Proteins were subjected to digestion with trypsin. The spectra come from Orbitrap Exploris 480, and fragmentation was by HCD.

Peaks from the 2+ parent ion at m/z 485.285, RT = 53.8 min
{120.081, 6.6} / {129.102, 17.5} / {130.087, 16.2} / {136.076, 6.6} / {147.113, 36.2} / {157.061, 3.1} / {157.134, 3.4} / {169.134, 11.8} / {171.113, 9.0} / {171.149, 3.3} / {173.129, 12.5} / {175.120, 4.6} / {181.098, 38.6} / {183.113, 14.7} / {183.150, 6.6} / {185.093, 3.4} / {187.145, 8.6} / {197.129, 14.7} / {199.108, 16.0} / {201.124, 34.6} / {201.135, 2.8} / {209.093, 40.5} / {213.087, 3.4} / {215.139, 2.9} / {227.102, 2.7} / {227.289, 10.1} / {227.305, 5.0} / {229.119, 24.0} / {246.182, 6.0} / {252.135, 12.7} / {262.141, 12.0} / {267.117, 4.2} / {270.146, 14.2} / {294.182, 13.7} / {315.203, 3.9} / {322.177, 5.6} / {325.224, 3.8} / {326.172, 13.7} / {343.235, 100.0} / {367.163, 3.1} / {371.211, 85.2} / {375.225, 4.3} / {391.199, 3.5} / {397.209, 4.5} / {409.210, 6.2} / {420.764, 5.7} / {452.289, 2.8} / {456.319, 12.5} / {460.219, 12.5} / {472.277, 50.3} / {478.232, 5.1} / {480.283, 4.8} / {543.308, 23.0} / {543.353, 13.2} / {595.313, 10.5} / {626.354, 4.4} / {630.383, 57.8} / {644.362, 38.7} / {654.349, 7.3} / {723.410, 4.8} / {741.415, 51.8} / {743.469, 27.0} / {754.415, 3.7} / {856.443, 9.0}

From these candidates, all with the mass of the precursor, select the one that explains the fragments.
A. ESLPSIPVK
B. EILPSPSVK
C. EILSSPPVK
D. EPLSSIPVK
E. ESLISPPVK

It's D: EPLSSIPVK. Per candidate, the matched b and y ions number 6 for A, 3 for B, 4 for C, 9 for D and 4 for E.

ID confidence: 0.99
Annotation: 129.10 = y1-H2O, 130.09 = y1-NH3, 147.11 = y1, 199.11 = a2, 209.09 = b2-H2O, 227.10 = b2, 246.18 = y2, 322.18 = b3-H2O, 325.22 = y3-H2O, 343.24 = y3, 409.21 = b4-H2O, 420.76 = y8++, 456.32 = y4, 543.35 = y5, 630.38 = y6, 743.47 = y7